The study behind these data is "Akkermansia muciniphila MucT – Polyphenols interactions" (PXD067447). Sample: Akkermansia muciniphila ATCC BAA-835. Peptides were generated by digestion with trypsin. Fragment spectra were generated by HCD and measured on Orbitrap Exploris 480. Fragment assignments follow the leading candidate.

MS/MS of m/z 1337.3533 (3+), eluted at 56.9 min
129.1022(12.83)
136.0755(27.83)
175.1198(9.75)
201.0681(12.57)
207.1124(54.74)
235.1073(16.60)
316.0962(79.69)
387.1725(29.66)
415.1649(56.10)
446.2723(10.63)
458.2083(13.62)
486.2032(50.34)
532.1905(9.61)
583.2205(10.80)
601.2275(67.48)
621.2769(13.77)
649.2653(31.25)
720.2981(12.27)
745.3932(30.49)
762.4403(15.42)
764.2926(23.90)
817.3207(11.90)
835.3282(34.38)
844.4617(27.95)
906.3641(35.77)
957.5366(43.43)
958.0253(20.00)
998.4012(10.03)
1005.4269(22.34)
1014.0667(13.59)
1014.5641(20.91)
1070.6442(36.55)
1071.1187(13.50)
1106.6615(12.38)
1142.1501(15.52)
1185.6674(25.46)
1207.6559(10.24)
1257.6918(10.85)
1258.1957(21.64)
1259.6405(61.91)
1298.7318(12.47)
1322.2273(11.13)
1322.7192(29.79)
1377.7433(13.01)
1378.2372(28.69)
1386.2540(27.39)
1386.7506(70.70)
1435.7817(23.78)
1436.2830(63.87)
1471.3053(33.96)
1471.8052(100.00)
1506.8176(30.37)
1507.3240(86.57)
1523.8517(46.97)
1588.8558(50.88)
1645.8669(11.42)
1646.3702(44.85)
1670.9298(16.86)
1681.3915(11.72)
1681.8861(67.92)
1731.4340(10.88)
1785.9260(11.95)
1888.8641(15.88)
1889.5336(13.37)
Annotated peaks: 175.1198 y1 +R; 446.2723 y4 +GIT; 745.3932 y7 +NNA; 844.4617 y8 +V; 957.5366 y9 +L; 1070.6442 y10 +I; 1185.6674 y11 +D; 1298.7318 y12 +I; 1523.8517 y14 +PQ; 762.4403 y14++; 1670.9298 y15 +F; 1785.9260 y16 +D; 1014.0667 y18++ +LK; 1257.6918 y23++; 1322.2273 y24++ +E; 1386.2540 y25++ +Q; 1435.7817 y26++ +V; 1471.3053 y27++ +A; 1506.8176 y28++ +A; 1645.8669 y30++ +DY; 1681.3915 y31++ +A; 235.1073 b2 +AY; 649.2653 b6; 720.2981 b7 +A; 835.3282 b8 +D; 998.4012 b9 +Y; 1377.7433 y25-NH3++; 532.1905 b5-H2O; 817.3207 b8-H2O; 207.1124 a2; 316.0962 int PCD; 415.1649 int PCDV; 486.2032 int PCDVA; 601.2275 int PCDVAD; 136.0755 Imm-Y; 1014.5641 y18++ iso1; 1258.1957 y23++ iso1; 1322.7192 y24++ iso1; 1378.2372 y25-NH3++ iso1; 1386.7506 y25++ iso1; 1436.2830 y26++ iso1; 1471.8052 y27++ iso1; 1507.3240 y28++ iso1
Peptide: AYPCDVADYAAVQETMAAILKDFPQIDILVNNAGITR (0.90)
PTMs: none; Chemical formula: C178H281N45O56S2; Precursor mass error: +10.4 ppm; Matched intensity: 73%; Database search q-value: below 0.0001; From protein: 3-oxoacyl-[acyl-carrier-protein] reductase (Amuc_0994, B2UQT7); Location: 60-96